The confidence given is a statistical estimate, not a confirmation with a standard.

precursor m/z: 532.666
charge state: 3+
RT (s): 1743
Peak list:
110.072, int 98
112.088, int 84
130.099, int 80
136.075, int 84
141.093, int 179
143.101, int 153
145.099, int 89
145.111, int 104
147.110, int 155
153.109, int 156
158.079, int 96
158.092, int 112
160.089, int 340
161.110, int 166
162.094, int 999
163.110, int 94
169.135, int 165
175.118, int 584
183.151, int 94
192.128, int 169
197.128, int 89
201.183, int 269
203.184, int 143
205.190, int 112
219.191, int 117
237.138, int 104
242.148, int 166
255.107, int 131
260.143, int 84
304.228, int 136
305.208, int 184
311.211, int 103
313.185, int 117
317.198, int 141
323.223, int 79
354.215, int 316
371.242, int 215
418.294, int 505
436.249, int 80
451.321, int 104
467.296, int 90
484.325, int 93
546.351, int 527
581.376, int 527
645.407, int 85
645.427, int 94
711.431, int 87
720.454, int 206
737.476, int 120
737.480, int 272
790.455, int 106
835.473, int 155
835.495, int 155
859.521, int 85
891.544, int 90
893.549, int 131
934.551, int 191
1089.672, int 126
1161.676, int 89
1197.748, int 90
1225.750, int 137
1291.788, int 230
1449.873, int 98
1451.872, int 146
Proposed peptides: {"[iTRAQ8plex]-LQVVDRPLPVR": "99%"}
PTMs: an iTRAQ 8-plex tag on the N-terminus
Elemental formula: C65[13C]7H126N21[15N]O18
Theoretical neutral mass: 1594.9826 Da
Intensity explained: 39%
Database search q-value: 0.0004
Protein match: Fatty acid synthase (Fasn, P19096)
Location: 374-384
Measured neutral mass: 1594.976 Da
Ions assigned: 175.118 [y1] | 546.351 [b2] | 581.376 [y5] | 418.294 [b1] | 354.215 [y3-NH3] | 737.480 [y6] | 371.242 [y3] | 720.454 [y6-NH3] | 934.551 [y8-NH3] | 835.473 [y7-NH3] | 1225.750 [b8] | 158.092 [y1-NH3] | 645.427 [b3] | 484.325 [y4] | 467.296 [y4-NH3] | 1161.676 [y10-NH3] | 711.431 [b10++] | 859.521 [b5] | 112.088 [imm(R-NH3)]

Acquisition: The sample is from Mus musculus. The peptides come from proteins digested with trypsin. Data acquired on TripleTOF 5600.